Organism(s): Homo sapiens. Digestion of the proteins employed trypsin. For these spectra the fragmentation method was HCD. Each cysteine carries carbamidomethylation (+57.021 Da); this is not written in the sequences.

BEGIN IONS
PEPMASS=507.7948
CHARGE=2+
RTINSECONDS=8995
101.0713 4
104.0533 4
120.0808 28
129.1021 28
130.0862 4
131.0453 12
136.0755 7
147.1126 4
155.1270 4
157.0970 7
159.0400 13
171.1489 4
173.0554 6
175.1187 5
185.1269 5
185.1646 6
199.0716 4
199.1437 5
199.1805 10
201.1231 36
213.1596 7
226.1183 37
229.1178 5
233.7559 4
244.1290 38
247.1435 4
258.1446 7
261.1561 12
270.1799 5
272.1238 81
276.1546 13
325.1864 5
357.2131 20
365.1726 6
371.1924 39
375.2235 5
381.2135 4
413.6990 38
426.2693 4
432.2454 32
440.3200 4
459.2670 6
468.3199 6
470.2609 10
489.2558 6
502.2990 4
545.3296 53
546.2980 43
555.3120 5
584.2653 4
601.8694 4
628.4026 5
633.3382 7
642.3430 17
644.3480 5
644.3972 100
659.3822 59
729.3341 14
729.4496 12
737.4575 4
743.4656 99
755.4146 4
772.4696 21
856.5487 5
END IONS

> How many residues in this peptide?
The peptide is 9 residues long.

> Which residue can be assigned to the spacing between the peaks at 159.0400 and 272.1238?
The spacing of 113.0838 matches leucine or isoleucine (L/I), whose residue mass is 113.0841.

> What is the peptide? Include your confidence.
{"[Carbamyl]-DIVVLGVEK": "99%"}

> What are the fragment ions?
m/z 129.1021: y1-H2O+
m/z 130.0862: y1-NH3+
m/z 131.0453: a1+
m/z 147.1126: y1+
m/z 157.0970: GV internal
m/z 159.0400: b1+
m/z 171.1489: VV-CO internal
m/z 185.1646: IV-CO internal
m/z 199.1437: VV internal
m/z 201.1231: VE-CO internal
m/z 213.1596: IV internal
m/z 229.1178: VE internal
m/z 244.1290: a2+
m/z 258.1446: y2-H2O+
m/z 270.1799: VLG internal
m/z 272.1238: b2+
m/z 276.1546: y2+
m/z 357.2131: y3-H2O+
m/z 371.1924: b3+
m/z 375.2235: y3+
m/z 432.2454: y4+
m/z 470.2609: b4+
m/z 545.3296: y5+
m/z 644.3972: y6+
m/z 743.4656: y7+
m/z 856.5487: y8+

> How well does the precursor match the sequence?
A theoretical m/z of 507.7951 puts the error at -0.7 ppm.

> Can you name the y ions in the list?
y1, y2, y3, y4, y5, y6, y7 and y8.